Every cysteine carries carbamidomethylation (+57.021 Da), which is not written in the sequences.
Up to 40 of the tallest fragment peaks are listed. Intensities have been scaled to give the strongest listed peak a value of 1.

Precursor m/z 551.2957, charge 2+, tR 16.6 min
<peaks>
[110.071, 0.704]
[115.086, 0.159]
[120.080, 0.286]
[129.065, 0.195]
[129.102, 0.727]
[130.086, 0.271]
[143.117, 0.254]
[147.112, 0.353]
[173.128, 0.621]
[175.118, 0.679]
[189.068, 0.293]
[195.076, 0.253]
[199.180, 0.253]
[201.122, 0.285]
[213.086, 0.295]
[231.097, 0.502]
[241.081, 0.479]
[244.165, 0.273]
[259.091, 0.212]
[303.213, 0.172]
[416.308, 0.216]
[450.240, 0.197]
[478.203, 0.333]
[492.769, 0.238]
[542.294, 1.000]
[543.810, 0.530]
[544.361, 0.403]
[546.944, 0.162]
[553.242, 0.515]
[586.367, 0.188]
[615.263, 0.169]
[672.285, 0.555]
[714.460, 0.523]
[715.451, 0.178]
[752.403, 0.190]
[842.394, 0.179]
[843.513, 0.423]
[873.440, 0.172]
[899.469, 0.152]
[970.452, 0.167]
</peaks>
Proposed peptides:
1. EEEGLQLRK	low
2. EEEGIQLRK	low
Neutral mass: 1100.577 Da
Peaks accounted for (first sequence): 129.102 -> y1-H2O; 130.086 -> y1-NH3; 147.112 -> y1; 231.097 -> a2; 241.081 -> b2-H2O; 259.091 -> b2; 303.213 -> y2; 542.294 -> p-H2O^2; 714.460 -> y6

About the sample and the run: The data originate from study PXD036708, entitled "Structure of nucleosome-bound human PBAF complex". Source species: Homo sapiens. The sample: strain: Expi293F; material: purified recombinant PBAF complex bound to acetylated nucleosome; treatment: DSS cross-linking with ADP-BeF3. enzyme=trypsin. Peptides were fragmented with HCD and the spectra were recorded on Q Exactive.